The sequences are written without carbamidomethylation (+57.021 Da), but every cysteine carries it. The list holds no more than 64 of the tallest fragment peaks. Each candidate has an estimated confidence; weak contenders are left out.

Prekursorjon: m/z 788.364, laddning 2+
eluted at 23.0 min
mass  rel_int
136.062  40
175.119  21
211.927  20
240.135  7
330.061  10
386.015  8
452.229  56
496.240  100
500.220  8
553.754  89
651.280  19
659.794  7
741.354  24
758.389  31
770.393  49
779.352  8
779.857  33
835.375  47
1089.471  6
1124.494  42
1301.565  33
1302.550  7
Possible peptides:
#1 GSLPDDRPGNDNYR, 90%
Mods: none | Matched intensity: 74% | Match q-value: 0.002 | From protein: Urease subunit alpha 1 (ureC1, Q93T81) | Location: 388-401 | Species: Brucella abortus | Residues whose order the peaks leave open: G1-L3, P4-D5, P8-D11, N12-Y13
Marked peaks: [(175.119, "y1"), (240.135, "b3-H2O"), (452.229, "y3"), (496.240, "y8 2+"), (553.754, "y9 2+"), (651.280, "y11-NH3 2+"), (659.794, "y11 2+"), (741.354, "b7"), (779.352, "p-H2O 2+"), (779.857, "p-NH3 2+"), (835.375, "y7"), (1089.471, "y9-NH3"), (1124.494, "b11"), (1301.565, "y11-NH3")]

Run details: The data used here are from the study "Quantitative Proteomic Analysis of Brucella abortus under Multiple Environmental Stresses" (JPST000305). The biological material was derived from Brucella abortus. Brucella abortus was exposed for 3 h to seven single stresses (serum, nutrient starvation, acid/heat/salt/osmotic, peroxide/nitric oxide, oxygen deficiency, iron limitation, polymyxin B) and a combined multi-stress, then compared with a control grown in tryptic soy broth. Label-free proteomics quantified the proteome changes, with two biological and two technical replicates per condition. The proteins were cleaved with trypsin. Spectrometer: Q Exactive.